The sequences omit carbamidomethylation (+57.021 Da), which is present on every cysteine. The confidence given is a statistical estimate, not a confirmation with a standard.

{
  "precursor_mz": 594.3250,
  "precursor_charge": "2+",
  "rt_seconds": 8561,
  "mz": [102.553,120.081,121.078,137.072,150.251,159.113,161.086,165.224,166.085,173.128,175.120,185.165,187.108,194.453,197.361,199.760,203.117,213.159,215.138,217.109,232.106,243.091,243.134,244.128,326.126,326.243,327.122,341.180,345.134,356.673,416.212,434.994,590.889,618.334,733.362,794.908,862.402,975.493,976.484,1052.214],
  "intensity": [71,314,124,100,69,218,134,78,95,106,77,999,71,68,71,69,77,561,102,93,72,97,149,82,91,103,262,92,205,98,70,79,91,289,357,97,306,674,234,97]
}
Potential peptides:
1) LVLEDGSIWR (confidence 99%)
Error: +0.7 ppm
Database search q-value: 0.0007
From protein: Carbamoyl phosphate synthase small chain, chloroplastic (LOC112285193, A0A2K1KB00)
Position in protein: 96-105
Labelled peaks:
- a2, 185.165
- y8, 975.493
- b2, 213.159
- y6, 733.362
- y7, 862.402
- y5, 618.334
- internal LE, 243.134
- b3, 326.243
- internal LE-CO, 215.138
- y1, 175.120

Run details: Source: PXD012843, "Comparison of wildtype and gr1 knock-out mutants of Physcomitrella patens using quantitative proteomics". The sample under study is from Physcomitrium patens. The study asks how loss of the plastid/mitochondrial glutathione reductase GR1 affects the moss proteome and redox balance. Wild-type background (redox sensor line) and gr1 knockout protonema were metabolically labelled with 15N and mixed, under low light or after 1 h of high light, with one label swap per light condition. Conditions of this sample: material: protonema; treatment: high light; time: 1 h; mixed genotypes: wild type background (plastid roGFP2 sensor line) and gr1 knockout. Protease for the digest: trypsin. The mass spectrometer used was Q Exactive, with HCD as the fragmentation method.